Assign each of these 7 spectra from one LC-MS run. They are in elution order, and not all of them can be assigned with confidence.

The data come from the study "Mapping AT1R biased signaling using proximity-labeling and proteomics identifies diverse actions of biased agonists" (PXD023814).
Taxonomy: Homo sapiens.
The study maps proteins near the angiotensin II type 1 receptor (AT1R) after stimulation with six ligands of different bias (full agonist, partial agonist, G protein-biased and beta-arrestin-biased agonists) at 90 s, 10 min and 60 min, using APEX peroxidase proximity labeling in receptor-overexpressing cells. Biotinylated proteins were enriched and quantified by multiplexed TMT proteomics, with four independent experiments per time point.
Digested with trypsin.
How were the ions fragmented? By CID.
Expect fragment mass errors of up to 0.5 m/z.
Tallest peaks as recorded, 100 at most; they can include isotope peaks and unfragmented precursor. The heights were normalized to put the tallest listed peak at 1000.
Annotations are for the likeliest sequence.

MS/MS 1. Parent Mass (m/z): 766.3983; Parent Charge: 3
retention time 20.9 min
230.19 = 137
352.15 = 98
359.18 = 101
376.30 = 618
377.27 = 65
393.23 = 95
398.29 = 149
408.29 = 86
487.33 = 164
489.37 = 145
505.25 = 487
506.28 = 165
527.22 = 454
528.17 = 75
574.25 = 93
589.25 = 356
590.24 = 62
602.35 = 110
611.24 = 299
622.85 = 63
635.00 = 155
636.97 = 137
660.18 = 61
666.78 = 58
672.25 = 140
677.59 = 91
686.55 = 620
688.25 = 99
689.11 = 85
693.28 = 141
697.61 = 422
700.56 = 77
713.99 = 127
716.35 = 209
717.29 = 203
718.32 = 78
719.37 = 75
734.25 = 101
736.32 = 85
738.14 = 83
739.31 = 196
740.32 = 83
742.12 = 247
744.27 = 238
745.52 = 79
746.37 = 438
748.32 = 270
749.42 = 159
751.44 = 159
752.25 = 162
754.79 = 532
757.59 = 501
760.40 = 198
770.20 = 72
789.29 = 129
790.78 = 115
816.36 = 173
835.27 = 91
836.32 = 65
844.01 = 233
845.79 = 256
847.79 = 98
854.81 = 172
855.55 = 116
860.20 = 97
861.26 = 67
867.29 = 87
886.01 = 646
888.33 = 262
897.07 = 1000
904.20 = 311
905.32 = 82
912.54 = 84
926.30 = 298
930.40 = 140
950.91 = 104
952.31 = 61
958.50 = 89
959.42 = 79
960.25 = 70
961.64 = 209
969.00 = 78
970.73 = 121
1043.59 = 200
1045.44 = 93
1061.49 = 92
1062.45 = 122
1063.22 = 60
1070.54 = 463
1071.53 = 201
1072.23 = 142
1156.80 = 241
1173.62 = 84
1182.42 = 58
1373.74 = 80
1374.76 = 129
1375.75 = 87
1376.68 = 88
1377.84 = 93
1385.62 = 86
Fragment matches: y1 +K[TMT6plex] 376.30, y2 +E 505.25, y7 1045.44, y10 2+ +IVN 686.55, y11 2+ +D[Cation:Na] 754.79, y13 2+ +AE 854.81, y14 2+ +D 912.54, y15 2+ +L 969.00, b3 +[TMT6plex]-MLD 589.25, b4 +A 660.18, b5 +E 789.29, b6 +D[Cation:Na] 926.30, b12 2+ 790.78, b14 2+ +PD 897.07, b15 2+ +E 961.64, y2-H2O 487.33, y3-H2O 602.35, b15-H2O 2+ 952.31, y1-NH3 or y4 2+ 359.18, b10 2+ or y10-H2O 2+ 677.59, parent-H2O 3+ 760.40, y1 M+1 377.27, y2 M+1 506.28, b3 M+1 590.24
Ranked matches:
1. [TMT6plex]-MLDAEDIVNTARPDEK[TMT6plex] plus a sodium ion in place of a proton (+21.982 Da), site not determined | 90%
Protein: Alpha-actinin-4 (ACTN4, O43707); Protein positions: 240-255

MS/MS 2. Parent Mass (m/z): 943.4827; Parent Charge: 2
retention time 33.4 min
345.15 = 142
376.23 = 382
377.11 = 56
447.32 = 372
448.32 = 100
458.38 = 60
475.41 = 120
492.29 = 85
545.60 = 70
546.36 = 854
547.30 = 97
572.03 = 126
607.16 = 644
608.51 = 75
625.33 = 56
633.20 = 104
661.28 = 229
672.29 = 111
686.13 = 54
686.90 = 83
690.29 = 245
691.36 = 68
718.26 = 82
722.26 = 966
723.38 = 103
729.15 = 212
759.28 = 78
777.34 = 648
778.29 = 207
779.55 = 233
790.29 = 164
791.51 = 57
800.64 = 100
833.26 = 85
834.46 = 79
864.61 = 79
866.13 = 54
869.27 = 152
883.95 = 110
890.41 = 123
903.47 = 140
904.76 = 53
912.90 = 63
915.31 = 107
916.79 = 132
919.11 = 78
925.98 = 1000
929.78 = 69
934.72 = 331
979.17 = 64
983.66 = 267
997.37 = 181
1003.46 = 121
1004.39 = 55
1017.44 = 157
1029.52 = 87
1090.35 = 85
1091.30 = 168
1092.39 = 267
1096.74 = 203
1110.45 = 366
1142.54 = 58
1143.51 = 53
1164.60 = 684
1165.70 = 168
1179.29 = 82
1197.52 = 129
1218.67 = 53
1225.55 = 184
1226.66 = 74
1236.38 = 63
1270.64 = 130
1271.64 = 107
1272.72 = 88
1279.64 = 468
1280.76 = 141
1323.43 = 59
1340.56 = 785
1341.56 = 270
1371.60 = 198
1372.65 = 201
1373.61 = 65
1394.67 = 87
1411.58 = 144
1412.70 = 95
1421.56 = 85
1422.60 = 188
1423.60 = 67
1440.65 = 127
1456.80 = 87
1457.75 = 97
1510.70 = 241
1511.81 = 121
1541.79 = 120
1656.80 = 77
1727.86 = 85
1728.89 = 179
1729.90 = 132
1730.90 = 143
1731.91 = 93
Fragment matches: y1 +K[TMT6plex] 376.23, y2 +V 475.41, y3 +A 546.36, y4 +D 661.28, y5 +E 790.29, y6 +L 903.47, y7 +N 1017.44, y8 +F 1164.60, y9 +D 1279.64, y10 +D 1394.67, y11 +F 1541.79, b1 +[TMT6plex]-D 345.15, b2 +F 492.29, b3 +D 607.16, b4 +D 722.26, b5 +F 869.27, b8 +NLE 1225.55, b9 +D 1340.56, b10 +A 1411.58, b11 +V 1510.70, y2-NH3 458.38, b9-NH3 1323.43, a8 1197.52, parent-H2O 2+ 934.72, y1 M+1 377.11, y3 M+1 547.30, b4 M+1 723.38, y8 M+1 1165.70, b8 M+1 1226.66, y9 M+1 1280.76, b9 M+1 1341.56, b10 M+1 1412.70, b11 M+1 1511.81
Ranked matches:
1. [TMT6plex]-DFDDFNLEDAVK[TMT6plex] | 99%
Modified residues: a TMT 6/10/11-plex tag on the N-terminus and a TMT 6/10/11-plex tag on K12; Cleavages seen: 11 of 11; Protein: CD99 antigen-like protein 2 (CD99L2, Q8TCZ2); Protein positions: 26-37; Residues the ladder does not order: none

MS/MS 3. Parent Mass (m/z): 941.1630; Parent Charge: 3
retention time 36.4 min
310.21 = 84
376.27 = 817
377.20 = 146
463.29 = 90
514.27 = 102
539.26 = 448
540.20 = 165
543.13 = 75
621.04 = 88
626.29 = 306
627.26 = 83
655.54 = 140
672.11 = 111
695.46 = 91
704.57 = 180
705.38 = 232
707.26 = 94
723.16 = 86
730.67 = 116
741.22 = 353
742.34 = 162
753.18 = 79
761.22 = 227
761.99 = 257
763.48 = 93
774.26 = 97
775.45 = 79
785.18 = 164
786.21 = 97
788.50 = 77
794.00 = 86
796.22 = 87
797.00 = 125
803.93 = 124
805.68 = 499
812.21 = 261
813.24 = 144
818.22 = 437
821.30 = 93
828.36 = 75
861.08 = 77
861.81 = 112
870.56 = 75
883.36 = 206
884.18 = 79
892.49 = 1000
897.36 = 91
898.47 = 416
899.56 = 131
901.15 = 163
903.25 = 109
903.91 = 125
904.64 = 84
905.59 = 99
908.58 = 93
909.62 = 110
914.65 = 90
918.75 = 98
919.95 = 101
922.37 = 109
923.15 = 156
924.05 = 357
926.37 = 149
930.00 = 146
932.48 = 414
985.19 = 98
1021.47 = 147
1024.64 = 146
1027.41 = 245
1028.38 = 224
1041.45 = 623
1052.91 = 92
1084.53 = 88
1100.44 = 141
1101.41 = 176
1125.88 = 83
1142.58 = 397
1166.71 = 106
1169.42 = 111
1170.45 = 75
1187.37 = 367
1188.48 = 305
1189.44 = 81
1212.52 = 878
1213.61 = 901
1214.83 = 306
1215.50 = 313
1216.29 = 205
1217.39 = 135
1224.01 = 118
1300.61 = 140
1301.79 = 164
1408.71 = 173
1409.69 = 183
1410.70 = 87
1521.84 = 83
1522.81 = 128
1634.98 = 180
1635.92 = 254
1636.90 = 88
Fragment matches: y1 +K[TMT6plex] 376.27, y2 +Y 539.26, y3 +S 626.29, y4 +D 741.22, y5 +A 812.21, y7 +C[Carbamidomethyl]Q 1100.44, y8 +S 1187.37, y9 +L 1300.61, y10 2+ +L 707.26, y12 2+ +PV 805.68, b3 +[TMT6plex]-PSE 543.13, b4 +E 672.11, b5 +L 785.18, b6 +L 898.47, b7 +E 1027.41, b8 +G 1084.53, b9 +Q 1212.52, b10 2+ +P 655.54, b11 +V 1408.71, b12 +L 1521.84, b12 2+ 761.22, b13 +L 1634.98, b13 2+ 818.22, b17 2+ 1041.45, y6-H2O 922.37, y8-H2O 1169.42, b15-H2O 2+ 932.48, a6 870.56, y1 M+1 377.20, y2 M+1 540.20, y3 M+1 627.26, y4 M+1 742.34, b5 M+1 786.21, y5 M+1 813.24, b6 M+1 899.56, y8 M+1 1188.48, b11 M+1 1409.69
Ranked matches:
1. [TMT6plex]-PSEELLEGQPVLLSC[Carbamidomethyl]QADSYK[TMT6plex] | 99%
Modified residues: a TMT 6/10/11-plex tag on the N-terminus, carbamidomethylation on C15 and a TMT 6/10/11-plex tag on K21; Cleavages seen: 17 of 20; Protein: Vascular endothelial growth factor receptor 3 (FLT4, P35916); Protein positions: 564-584; Residues the ladder does not order: P1-E3, C15-Q16

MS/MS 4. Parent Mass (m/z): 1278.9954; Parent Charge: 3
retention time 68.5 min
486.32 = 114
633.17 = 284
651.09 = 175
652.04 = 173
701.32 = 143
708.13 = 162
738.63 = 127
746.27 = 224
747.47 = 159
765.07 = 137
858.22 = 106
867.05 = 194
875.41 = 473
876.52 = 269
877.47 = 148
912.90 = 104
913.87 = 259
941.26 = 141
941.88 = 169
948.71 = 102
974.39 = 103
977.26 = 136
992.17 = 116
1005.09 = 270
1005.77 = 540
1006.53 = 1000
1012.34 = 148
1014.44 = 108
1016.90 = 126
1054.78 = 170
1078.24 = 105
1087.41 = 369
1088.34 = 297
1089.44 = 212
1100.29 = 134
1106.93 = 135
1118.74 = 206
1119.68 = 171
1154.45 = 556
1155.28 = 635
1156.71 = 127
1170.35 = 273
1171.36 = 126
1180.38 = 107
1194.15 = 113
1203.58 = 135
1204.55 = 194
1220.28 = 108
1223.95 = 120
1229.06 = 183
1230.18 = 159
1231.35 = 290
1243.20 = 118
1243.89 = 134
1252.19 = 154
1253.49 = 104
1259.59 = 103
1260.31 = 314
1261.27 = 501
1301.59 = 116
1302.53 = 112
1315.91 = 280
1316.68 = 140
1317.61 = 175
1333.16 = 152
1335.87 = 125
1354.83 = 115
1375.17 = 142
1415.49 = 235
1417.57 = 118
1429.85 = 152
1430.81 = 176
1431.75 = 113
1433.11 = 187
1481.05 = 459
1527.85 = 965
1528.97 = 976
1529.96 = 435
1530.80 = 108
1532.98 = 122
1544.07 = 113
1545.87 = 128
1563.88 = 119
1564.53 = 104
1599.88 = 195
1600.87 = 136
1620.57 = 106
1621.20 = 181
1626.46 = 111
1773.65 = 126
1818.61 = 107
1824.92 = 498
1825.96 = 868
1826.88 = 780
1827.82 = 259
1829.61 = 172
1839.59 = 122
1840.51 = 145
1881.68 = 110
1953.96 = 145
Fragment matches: y3 +EQK[TMT6plex] 633.17, y4 +I 746.27, y5 +E 875.41, y6 +V 974.39, y7 +L 1087.41, y11 1527.85, y14 +PEA 1824.92, y15 +E 1953.96, b4 701.32, b7 +ELA 1014.44, b9 +GV 1170.35, b10 +M 1301.59, b15 2+ 941.26, b16 2+ +E 1005.77, b18 2+ +PE 1118.74, b19 2+ +A 1154.45, b21 2+ +PD 1260.31, y2-H2O 486.32, y10 or b24 2+ 1430.81, y5 M+1 876.52, y7 M+1 1088.34, b9 M+1 1171.36, b10 M+1 1302.53, y11 M+1 1528.97
Ranked matches:
1. [TMT6plex]-AERDELAGVMIFSTMEPEAPDLDLVEIEQK[TMT6plex] isolated at M+1 | 98%
Modified residues: a TMT 6/10/11-plex tag on the N-terminus and a TMT 6/10/11-plex tag on K30; Cleavages seen: 14 of 29; Protein: Sorting nexin-9 (SNX9, Q9Y5X1); Protein positions: 369-398; Residues the ladder does not order: A1-D4, E5-A7, G8-V9, I11-M15, P17-E18, P20-D21, L22-D23, E28-K30

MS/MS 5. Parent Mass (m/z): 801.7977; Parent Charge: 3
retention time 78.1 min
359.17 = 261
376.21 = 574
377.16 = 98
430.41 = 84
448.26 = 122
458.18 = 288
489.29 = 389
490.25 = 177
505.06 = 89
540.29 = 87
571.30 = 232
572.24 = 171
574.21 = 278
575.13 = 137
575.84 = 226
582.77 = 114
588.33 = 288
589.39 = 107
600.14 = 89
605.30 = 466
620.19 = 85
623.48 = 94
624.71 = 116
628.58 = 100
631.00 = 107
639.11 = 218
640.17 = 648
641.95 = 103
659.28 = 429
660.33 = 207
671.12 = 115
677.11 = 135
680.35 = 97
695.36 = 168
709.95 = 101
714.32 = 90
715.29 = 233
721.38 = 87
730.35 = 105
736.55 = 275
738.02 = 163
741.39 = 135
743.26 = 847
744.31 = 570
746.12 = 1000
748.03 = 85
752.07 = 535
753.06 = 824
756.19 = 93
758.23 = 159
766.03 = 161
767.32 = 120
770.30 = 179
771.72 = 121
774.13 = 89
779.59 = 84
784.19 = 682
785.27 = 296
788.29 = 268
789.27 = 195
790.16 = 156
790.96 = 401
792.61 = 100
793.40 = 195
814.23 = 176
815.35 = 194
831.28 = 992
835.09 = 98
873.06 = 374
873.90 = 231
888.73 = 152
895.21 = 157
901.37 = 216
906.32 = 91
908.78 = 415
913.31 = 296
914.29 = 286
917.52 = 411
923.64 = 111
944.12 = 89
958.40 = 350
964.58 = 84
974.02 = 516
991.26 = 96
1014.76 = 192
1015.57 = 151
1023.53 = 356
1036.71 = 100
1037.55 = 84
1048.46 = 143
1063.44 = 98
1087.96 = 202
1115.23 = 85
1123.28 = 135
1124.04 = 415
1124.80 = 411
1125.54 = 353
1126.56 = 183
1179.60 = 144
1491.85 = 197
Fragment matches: nothing assigned
Ranked matches: no confident match

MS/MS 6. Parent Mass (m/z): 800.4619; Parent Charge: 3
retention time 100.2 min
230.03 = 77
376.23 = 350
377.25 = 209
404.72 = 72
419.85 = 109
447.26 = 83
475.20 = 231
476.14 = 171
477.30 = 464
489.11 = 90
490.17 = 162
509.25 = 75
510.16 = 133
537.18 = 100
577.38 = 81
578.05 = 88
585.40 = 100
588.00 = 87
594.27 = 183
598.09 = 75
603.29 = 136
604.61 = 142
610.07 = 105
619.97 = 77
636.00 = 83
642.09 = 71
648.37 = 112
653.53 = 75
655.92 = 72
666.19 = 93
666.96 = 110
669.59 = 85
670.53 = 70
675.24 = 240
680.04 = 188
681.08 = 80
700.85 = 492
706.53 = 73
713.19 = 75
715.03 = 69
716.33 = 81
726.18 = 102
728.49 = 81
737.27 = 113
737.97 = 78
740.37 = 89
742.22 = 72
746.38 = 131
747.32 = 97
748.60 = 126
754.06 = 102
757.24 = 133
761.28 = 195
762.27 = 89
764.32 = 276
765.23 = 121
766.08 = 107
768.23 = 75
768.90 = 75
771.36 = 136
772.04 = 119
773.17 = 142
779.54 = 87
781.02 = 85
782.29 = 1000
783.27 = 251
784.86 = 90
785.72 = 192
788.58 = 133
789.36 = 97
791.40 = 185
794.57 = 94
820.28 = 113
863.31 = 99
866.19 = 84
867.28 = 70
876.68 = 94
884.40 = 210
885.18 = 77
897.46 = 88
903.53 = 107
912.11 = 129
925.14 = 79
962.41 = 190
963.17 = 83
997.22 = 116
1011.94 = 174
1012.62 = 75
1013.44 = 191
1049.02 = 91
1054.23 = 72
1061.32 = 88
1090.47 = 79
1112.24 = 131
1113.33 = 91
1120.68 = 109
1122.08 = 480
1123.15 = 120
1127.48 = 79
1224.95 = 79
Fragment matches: y1 +K[TMT6plex] 376.23, y2 +V 475.20, y7 1013.44, y13 2+ 876.68, y14 2+ +A 912.11, y15 2+ +T 962.41, y16 2+ +V 1011.94, b3 +[TMT6plex]-FVT 577.38, b4 +A 648.37, b5 +I 761.28, b8 2+ +WNL 588.00, y4-NH3 737.27, b5 M+1 762.27
Ranked matches:
1. [TMT6plex]-FVTAIWNLLVTTGQEVK[TMT6plex] plus a sodium ion in place of a proton (+21.982 Da), site not determined | 90%
Protein: Exportin-2 (CSE1L, P55060); Protein positions: 293-309

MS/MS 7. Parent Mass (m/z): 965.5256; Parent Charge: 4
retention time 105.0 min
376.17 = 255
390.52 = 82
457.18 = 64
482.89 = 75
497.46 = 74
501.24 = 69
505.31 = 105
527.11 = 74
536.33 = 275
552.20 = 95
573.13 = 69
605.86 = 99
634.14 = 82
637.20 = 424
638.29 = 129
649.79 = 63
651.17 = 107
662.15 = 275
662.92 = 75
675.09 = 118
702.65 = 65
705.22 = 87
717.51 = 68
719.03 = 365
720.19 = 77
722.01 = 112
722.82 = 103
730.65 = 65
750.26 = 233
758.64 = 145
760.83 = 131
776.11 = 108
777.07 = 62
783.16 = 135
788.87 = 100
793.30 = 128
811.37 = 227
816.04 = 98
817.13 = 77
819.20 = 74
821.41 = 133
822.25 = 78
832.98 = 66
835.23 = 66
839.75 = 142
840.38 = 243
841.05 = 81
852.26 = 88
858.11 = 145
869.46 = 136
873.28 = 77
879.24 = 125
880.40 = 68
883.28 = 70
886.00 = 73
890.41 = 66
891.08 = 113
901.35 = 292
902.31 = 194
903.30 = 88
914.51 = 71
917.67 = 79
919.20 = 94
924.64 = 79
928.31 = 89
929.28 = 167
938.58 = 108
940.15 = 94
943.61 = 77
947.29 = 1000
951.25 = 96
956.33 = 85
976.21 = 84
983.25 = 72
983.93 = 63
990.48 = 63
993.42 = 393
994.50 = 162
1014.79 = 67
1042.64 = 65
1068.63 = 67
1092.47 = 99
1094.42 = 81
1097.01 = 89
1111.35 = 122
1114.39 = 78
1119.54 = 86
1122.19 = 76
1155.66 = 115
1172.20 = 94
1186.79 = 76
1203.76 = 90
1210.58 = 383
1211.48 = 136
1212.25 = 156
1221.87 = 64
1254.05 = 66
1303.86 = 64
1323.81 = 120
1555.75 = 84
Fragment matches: y1 +K[TMT6plex] 376.17, y2 +C[Carbamidomethyl] 536.33, y3 +T 637.20, y4 +L 750.26, y5 +A 821.41, y7 +N[Deamidated]G 993.42, y8 +V 1092.47, y13 2+ 811.37, y16 2+ +EAG 940.15, y17 2+ +S 983.93, b7 901.35, b10 +PLV 1210.58, b11 +I 1323.81, b12 2+ +L 719.03, b16 2+ 947.29, b17 2+ +S 990.48, b20 2+ +EAG 1119.54, b7-H2O 883.28, y3 M+1 638.29, y5 M+1 822.25, b7 M+1 902.31, y7 M+1 994.50
Ranked matches:
1. [TMT6plex]-ETGIGDVPLVILLDDLSEAGSISELVN[Deamidated]GALTC[Carbamidomethyl]K[TMT6plex] isolated at M+1 | 90%
Modified residues: a TMT 6/10/11-plex tag on the N-terminus, deamidation on N27, carbamidomethylation on C32 and a TMT 6/10/11-plex tag on K33; Cleavages seen: 14 of 32; Protein: Neuron navigator 1 (NAV1, Q8NEY1); Protein positions: 1615-1647; Residues the ladder does not order: E1-V7, P8-V10, L13-L16, E18-G20, S21-L25, N27-G28